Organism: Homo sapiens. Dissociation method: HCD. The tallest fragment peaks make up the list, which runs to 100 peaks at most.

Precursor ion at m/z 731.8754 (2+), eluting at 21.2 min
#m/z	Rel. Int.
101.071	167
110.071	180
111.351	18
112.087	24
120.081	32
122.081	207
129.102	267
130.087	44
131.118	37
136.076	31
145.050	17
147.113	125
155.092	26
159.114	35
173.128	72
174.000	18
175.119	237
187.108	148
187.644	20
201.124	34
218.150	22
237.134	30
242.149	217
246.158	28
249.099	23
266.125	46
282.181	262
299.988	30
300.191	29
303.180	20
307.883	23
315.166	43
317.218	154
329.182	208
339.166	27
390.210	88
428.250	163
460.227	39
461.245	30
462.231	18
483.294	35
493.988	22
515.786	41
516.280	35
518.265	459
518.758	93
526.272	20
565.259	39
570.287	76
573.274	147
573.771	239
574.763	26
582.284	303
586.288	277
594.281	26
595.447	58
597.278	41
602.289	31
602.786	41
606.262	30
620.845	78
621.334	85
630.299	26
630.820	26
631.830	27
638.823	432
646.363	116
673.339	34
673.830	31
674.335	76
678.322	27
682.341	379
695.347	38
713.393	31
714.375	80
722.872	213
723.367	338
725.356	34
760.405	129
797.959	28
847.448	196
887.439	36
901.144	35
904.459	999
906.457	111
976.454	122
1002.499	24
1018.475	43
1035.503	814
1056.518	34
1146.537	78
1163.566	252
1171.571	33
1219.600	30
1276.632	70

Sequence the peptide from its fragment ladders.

In neutral form, the 2+ precursor at m/z 731.8754 has a mass of 1461.736 Da.

Stepping through the y ions from the C-terminus, beginning from water plus a proton (19.018):
y1 175.119: +156.101 = R
y2 303.180: +128.061 = Q
y3 390.210: +87.030 = S
y4 461.245: +71.035 = A
y5 518.265: +57.020 = G
y6 646.363: +128.098 = K
y7 760.405: +114.042 = N
y8 847.448: +87.043 = S
y9 904.459: +57.011 = G
y10 1035.503: +131.044 = M
y11 1163.566: +128.063 = Q
y12 1276.632: +113.066 = L/I
The whole peptide (MH+) lies 186.11 above the last y ion, matching possibly S + V (order not shown)

For the b series, read from the N-terminus and start from a proton (1.007):
b2 187.108: +186.101 = possibly S + V (order not shown)
b3 300.191: +113.083 = L/I
b4 428.250: +128.059 = Q
b? 1002.499: +574.249 = an unresolved gap

Result: [186.101]LQMGSNKGASQR, incomplete where a mass is shown. Any L could be I.

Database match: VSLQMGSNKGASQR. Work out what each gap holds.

VS weighs 186.100, for the gap of 186.101.
Its calculated mass is 1461.736 Da, and the precursor gives 1461.736.

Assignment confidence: 99%
Matched peaks: y9 (904.459); y10 (1035.503); y5 (518.265); y12²⁺ (638.823); y13²⁺ (682.341); p-NH3²⁺ (723.367); y11²⁺ (582.284); b3-H2O (282.181); y11 (1163.566); y11-NH3²⁺ (573.771); y1 (175.119); int LQ (242.149); p-H2O²⁺ (722.872); int SLQ (329.182); y8 (847.448); imm. Q (101.071); b4 (428.250); b2 (187.108); y11-H2O²⁺ (573.274); y7 (760.405); y6 (646.363); y3 (390.210); y11-NH3 (1146.537); int SL-CO (173.128); y12 (1276.632); y10-NH3 (1018.475); y9-NH3 (887.439); a2 (159.114); int SL (201.124); b11-NH3 (1056.518); y13-H2O²⁺ (673.339); y13-NH3²⁺ (673.830); y4 (461.245); b3 (300.191); b10 (1002.499); imm. R-NH3 (112.087); y2 (303.180)